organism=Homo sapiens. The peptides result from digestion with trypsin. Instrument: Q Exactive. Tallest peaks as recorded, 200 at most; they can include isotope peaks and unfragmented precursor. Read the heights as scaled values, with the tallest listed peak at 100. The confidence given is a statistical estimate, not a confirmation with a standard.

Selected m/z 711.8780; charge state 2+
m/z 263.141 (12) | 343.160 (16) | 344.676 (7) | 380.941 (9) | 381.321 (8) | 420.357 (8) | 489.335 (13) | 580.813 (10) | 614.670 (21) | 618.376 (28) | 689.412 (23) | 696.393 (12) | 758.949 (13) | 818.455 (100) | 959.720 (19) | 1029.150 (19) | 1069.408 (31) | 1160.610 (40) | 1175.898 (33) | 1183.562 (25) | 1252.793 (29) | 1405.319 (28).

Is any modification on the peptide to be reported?
Yes, the peptide bears a TMTpro tag on the N-terminus.

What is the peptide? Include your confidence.
(tmtpro)-ALEAELNDLM (very high, 99%)

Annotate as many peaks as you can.
818.46 b5; 1160.61 b8; 618.38 b3; 689.41 b4; 343.16 internal LND; 489.34 b2; 263.14 y2